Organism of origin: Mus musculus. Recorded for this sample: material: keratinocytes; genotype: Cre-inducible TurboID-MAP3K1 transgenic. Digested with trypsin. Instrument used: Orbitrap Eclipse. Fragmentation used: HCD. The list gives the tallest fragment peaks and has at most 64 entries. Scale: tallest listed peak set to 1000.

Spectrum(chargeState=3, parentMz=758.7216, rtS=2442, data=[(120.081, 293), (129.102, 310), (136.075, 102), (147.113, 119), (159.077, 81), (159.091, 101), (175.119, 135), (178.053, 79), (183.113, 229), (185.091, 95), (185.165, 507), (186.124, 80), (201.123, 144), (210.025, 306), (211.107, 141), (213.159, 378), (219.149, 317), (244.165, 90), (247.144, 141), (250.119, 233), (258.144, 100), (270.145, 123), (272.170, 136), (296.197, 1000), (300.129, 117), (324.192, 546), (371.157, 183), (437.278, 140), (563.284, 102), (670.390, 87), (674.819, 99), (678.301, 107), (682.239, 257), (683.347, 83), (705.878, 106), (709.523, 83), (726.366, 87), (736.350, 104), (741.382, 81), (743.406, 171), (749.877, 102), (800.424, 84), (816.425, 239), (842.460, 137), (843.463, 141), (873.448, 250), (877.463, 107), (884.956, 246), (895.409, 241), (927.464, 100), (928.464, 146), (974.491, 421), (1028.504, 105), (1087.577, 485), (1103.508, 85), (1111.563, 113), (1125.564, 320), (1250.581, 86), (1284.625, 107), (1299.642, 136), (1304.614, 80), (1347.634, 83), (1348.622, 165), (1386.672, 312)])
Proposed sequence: VFTASPATISSTSFSE(+57.02)DTLKK
Reliability: 0.15
Other possibilities: VFTASPATISSTSFSED(+57.02)TLKK (0.15); VFTASPATISSTSFSEDTLK(+57.02)K (0.05); other (0.65)
These differ only in where the modification sits.
Precursor neutral mass: 2273.143 Da
Explained peaks (top candidate): imm. F (120.08); y_1-H2O (129.10); y_1 (147.11); a_2 (219.15); b_2 (247.14); y_13-H2O++ (741.38); y_7 (877.46); y_16++ (884.96); y_17++ (928.46); y_9 (1111.56); y_11 (1299.64); y_12 (1386.67)